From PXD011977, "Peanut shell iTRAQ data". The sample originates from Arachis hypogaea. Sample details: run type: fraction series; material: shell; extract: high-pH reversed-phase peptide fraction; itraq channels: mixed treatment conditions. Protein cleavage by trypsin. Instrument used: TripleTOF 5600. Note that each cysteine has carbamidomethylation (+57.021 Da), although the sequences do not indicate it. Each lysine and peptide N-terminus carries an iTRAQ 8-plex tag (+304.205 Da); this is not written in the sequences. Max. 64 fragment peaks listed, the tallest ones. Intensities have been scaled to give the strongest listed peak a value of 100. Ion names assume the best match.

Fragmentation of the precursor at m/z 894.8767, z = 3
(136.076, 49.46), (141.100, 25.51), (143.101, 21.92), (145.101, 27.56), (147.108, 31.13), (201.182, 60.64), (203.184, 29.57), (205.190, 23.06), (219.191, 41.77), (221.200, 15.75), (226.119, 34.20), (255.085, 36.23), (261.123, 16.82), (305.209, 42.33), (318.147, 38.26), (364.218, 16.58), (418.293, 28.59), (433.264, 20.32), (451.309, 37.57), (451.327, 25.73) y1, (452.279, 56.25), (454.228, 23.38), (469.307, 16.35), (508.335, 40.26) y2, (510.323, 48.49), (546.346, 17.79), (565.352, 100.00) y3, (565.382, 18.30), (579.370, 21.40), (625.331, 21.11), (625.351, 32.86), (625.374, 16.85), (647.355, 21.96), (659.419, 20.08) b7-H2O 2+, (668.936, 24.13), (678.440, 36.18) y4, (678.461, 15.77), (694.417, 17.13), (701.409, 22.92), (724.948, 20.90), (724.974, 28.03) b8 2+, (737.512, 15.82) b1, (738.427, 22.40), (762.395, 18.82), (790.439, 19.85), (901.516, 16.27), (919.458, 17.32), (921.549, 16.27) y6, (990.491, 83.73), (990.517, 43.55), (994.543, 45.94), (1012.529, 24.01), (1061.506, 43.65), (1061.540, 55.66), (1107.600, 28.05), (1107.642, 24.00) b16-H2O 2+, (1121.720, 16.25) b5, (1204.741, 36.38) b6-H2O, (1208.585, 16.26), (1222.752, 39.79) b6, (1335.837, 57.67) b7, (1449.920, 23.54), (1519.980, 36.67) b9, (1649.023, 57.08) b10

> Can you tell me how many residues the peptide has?
17 residues in total.

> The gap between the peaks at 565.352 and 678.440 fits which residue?
The two peaks differ by 113.088; this matches leucine or isoleucine (L/I), residue mass 113.084.

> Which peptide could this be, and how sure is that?
KLSPSTLLAELNEIGGK
Probability: 0.99

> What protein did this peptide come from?
argininosuccinate synthase (Ahy_B04g071220, A0A444ZK96), residues 321 to 337; number of other genes with the same peptide: 1.